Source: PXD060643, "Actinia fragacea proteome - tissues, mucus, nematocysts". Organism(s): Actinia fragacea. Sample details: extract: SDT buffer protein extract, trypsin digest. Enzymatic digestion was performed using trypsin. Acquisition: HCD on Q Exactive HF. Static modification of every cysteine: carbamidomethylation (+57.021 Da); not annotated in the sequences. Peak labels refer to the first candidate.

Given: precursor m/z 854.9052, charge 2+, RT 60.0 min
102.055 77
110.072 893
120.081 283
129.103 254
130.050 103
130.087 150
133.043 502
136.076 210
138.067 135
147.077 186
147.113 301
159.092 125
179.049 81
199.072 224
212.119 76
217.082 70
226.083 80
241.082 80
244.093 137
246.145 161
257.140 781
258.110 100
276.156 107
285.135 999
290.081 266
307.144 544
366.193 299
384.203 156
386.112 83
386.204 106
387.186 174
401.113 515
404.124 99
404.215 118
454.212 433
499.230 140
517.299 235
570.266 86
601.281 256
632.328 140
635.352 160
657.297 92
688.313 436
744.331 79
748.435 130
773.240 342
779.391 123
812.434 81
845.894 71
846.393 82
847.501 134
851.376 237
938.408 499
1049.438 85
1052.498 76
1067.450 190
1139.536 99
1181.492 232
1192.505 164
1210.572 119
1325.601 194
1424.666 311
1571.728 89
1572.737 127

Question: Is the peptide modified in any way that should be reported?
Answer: No reportable modification.

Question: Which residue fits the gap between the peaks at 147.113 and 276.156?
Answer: The separation is 129.043, consistent with glutamate (E) at residue mass 129.043.

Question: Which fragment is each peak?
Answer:
imm E	102.06
imm H	110.07
imm F	120.08
y1-H2O	129.10
y1-NH3	130.09
y1	147.11
imm W	159.09
a2	257.14
int. QE	258.11
y2	276.16
b2	285.14
b3-H2O	366.19
b3	384.20
y3-H2O	386.20
y3-NH3	387.19
y3	404.22
b4	499.23
y4	517.30
b5	570.27
y5	632.33
b6	657.30
b7	744.33
y6	779.39
precursor-H2O++	845.89
precursor-NH3++	846.39
y8	1052.50
y9	1139.54
b10	1192.51
y10	1210.57
y11	1325.60
y12	1424.67
y13	1571.73
y13 isotope	1572.74

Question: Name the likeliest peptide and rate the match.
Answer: HFVDASSWFDLQEK
Conf.: 99%

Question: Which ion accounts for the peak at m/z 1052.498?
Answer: Ion: y8. m/z: 1052.498. Corresponds to the last 8 residues (SWFDLQEK), charge 1+.